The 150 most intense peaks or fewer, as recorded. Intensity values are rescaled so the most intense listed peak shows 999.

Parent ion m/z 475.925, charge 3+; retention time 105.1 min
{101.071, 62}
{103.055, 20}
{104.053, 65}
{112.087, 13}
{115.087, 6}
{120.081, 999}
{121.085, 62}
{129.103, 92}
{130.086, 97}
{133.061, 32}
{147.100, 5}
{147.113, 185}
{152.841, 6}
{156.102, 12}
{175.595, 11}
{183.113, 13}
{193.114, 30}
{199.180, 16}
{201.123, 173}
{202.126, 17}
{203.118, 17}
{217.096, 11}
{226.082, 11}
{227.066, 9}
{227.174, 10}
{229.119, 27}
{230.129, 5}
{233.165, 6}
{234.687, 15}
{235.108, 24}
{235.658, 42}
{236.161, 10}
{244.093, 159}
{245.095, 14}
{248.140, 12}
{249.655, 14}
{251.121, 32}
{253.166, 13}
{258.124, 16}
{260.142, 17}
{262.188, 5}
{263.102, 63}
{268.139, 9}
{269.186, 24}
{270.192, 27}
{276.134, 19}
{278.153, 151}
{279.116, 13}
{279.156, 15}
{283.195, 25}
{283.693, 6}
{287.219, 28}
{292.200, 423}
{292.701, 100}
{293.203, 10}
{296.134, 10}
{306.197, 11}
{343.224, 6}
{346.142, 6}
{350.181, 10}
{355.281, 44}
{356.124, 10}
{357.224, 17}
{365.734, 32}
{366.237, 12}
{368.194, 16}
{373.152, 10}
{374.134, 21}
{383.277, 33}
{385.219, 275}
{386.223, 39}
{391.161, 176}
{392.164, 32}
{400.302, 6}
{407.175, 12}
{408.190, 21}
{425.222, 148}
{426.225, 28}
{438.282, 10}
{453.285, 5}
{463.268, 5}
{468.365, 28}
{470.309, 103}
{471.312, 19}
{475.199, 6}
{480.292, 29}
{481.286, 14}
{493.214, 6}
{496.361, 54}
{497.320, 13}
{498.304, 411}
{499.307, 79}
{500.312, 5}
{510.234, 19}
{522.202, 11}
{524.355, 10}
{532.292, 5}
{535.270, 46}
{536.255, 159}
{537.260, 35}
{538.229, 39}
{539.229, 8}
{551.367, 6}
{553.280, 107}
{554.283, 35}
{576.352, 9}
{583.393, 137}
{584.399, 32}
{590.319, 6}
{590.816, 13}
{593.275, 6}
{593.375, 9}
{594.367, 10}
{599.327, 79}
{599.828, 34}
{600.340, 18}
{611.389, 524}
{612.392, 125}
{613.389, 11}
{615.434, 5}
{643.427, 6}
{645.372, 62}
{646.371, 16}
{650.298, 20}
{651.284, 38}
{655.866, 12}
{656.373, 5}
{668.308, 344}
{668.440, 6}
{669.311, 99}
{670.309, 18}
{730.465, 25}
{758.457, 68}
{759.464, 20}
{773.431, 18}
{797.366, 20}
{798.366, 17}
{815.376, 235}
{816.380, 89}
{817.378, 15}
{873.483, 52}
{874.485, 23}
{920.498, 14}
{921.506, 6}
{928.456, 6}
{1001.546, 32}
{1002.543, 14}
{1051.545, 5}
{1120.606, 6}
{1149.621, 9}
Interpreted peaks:
- 147.113: y1 +K
- 278.153: y2 +M
- 425.222: y3 +F
- 553.280: y4 +Q
- 668.308: y5 +D
- 815.376: y6 +F
- 408.190: y6++
- 928.456: y7 +L
- 599.327: y9++ +RL
- 655.866: y10++ +L
- 229.119: b2 +DL
- 385.219: b3 +R
- 193.114: b3++
- 498.304: b4 +L
- 249.655: b4++
- 611.389: b5 +L
- 306.197: b5++
- 758.457: b6 +F
- 873.483: b7 +D
- 1001.546: b8 +Q
- 129.103: y1-H2O
- 130.086: y1-NH3
- 260.142: y2-H2O
- 535.270: y4-H2O
- 536.255: y4-NH3
- 650.298: y5-H2O
- 651.284: y5-NH3
- 797.366: y6-H2O
- 590.319: y9-H2O++
- 590.816: y9-NH3++
- 368.194: b3-NH3
- 480.292: b4-H2O
- 593.375: b5-H2O
- 594.367: b5-NH3
- 201.123: a2
- 357.224: a3
- 470.309: a4
- 583.393: a5
- 730.465: a6
- 199.180: internal LL-CO
- 227.174: internal LL
- 235.108: internal FD-CO
- 244.093: internal DQ
- 248.140: internal QF-CO
- 251.121: internal FM-CO
- 263.102: internal FD
- 270.192: internal LR
- 276.134: internal QF
- 279.116: internal FM
- 383.277: internal LRL
- 391.161: internal FDQ
- 407.175: internal QFM
- 496.361: internal LRLL
- 522.202: internal DQFM
- 538.229: internal FDQF
- 101.071: Q immonium
- 104.053: M immonium
- 112.087: R-NH3 immonium
- 120.081: F immonium
- 121.085: F immonium isotope
- 202.126: a2 isotope
- 245.095: internal DQ isotope
- 279.156: y2 isotope
- 386.223: b3 isotope
- 392.164: internal FDQ isotope
- 426.225: y3 isotope
- 471.312: a4 isotope
- 499.307: b4 isotope
- 500.312: b4 2nd isotope
- 537.260: y4-NH3 isotope
- 539.229: internal FDQF isotope
- 554.283: y4 isotope
- 584.399: a5 isotope
- 599.828: y9++ isotope
- 612.392: b5 isotope
- 656.373: y10++ isotope
- 669.311: y5 isotope
- 670.309: y5 2nd isotope
- 759.464: b6 isotope
- 798.366: y6-H2O isotope
- 816.380: y6 isotope
- 817.378: y6 2nd isotope
- 874.485: b7 isotope
- 1002.543: b8 isotope
Proposed peptide: DLRLLFDQFMK (confidence 0.99)
PTMs: none
Molecular formula: C66H104N16O17S
Explained intensity: 82%
Bond coverage: 10 of 10
Protein match: Acyl-coenzyme A thioesterase THEM4 (Them4, Q3UUI3)
Residues: 47-57
Organism: Mus musculus

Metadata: The origin of the sample is Mus musculus. Sample details: strain: C57BL/10J; extract: SDS lysate, MED FASP LysC and trypsin digest. The digesting enzyme was trypsin. Data were collected with HCD fragmentation on Q Exactive HF.